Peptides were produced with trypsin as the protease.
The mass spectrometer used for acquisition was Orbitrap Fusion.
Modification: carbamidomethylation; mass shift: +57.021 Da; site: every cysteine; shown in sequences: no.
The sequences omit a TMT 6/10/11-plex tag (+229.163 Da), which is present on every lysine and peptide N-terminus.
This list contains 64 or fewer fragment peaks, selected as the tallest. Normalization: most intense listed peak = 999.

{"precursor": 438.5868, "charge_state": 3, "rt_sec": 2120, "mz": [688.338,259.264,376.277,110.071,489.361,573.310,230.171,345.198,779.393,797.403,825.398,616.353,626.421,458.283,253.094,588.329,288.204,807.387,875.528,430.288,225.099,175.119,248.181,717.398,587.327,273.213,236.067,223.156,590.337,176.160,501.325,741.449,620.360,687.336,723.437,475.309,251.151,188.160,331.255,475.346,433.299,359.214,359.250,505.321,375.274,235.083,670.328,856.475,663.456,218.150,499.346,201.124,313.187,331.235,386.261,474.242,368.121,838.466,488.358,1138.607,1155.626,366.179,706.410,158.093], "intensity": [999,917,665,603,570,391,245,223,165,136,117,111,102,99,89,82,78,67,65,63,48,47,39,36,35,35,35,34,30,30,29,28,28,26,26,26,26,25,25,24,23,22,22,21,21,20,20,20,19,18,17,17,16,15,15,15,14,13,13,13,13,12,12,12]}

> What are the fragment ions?
- 376.277: y1 +K
- 489.361: y2 +L
- 626.421: y3 +H
- 741.449: y4 +D
- 856.475: y5 +N[Deamidated]
- 345.198: b1 +D
- 458.283: b2 +I
- 573.310: b3 +N[Deamidated]
- 688.338: b4 +D
- 825.398: b5 +H
- 359.250: y1-NH3
- 723.437: y4-H2O
- 838.466: y5-H2O
- 670.328: b4-H2O
- 807.387: b5-H2O
- 430.288: a2
- 797.403: a5
- 223.156: internal HL-CO
- 225.099: internal DH-CO
- 251.151: internal HL
- 253.094: internal DH
- 366.179: internal DHL
- 368.121: internal N[Deamidated]DH
- 110.071: imm H
- 230.171: whole tag

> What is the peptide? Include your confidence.
1) DIN[Deamidated]DHLK (99%)

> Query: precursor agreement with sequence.
By calculation the m/z is 438.5870, which means an error of -0.5 ppm.

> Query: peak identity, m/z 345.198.
It is b1 at m/z 345.198: the first residue (D), charge 1+.